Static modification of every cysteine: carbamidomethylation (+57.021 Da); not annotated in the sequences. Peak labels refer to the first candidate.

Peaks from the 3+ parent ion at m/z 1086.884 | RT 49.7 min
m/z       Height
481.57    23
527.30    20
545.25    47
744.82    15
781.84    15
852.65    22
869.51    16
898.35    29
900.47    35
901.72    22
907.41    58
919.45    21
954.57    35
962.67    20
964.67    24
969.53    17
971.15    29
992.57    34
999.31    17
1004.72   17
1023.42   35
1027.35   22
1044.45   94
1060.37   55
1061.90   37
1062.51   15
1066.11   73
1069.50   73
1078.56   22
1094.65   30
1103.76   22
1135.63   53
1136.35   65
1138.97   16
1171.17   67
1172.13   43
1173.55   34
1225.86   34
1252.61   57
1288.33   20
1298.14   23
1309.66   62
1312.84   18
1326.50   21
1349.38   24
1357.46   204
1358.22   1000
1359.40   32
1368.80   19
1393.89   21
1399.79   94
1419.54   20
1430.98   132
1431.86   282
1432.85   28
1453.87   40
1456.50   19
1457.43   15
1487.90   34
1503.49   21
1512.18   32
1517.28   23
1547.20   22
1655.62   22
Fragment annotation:
- 527.30: b6-H2O
- 545.25: b6
- 900.47: b9-H2O
- 1044.45: y29^3
- 1060.37: y10
- 1135.63: y21^2
- 1171.17: y22^2
- 1173.55: y11
- 1252.61: y23^2
- 1357.46: y25^2
- 1399.79: b26^2
- 1430.98: y26^2
- 1487.90: y27^2
Top candidate: GAVGIM[+15.9949]PIYAPEELVHATGYLPM[+15.9949]GIWGAQGK, probability 0.90
Mods: oxidation on M6 and oxidation on M23
Formula: C149H228N36O42S2
Calculated mass: 3257.6253 Da
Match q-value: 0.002
Observed mass: 3257.630 Da
Residues whose order the peaks leave open: G1-A2, V3-G4, P7-I8, P11-Y20, P22-W26, G27-K31

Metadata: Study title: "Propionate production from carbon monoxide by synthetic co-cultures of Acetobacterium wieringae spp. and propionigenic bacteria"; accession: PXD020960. The study's record names Acetobacterium wieringae and Anaerotignum neopropionicum DSM 3847. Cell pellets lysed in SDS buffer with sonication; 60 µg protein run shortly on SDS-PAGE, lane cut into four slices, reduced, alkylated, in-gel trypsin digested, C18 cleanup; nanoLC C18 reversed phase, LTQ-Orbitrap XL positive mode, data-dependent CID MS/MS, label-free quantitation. enzyme=trypsin. Note that fragmentation was by CID. Low-resolution MS/MS; allow 0.5 m/z on fragment masses.